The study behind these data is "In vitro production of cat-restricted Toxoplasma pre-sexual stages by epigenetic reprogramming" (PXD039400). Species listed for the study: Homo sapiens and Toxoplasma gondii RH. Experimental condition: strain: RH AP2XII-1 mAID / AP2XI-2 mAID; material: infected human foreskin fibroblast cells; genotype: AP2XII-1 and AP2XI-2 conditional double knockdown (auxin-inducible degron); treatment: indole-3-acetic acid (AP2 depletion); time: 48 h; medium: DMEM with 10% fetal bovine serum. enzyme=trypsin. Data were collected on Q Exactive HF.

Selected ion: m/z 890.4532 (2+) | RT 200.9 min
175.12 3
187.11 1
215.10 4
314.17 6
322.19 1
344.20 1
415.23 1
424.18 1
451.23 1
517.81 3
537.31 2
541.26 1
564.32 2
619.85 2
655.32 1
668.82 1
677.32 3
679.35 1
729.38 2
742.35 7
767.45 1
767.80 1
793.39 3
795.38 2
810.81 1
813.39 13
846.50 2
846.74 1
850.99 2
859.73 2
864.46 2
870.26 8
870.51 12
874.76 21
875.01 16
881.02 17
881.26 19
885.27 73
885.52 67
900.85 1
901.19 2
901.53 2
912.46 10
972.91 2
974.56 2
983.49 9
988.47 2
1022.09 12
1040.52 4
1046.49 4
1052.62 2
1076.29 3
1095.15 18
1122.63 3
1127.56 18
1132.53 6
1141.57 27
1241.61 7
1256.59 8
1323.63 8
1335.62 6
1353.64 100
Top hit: DVVLPDGTAVASGFEFR (0.98)
Chemical formula: C80H122N20O26
Mass error: +4.5 ppm
Matched intensity: 36%
Stretches of unproven order: D1-V2, G7-T8, G13-F14
Labelled peaks: 175.12 (y1) | 322.19 (y2) | 451.23 (y3) | 655.32 (y5) | 742.35 (y6) | 813.39 (y7) | 912.46 (y8) | 983.49 (y9) | 1141.57 (y11) | 1256.59 (y12) | 1353.64 (y13) | 677.32 (y13^2+) | 215.10 (b2) | 314.17 (b3) | 795.38 (y7-H2O) | 1335.62 (y13-H2O) | 668.82 (y13-NH3^2+) | 187.11 (a2) | 424.18 (int FEF) | 541.26 (int PDGTAV)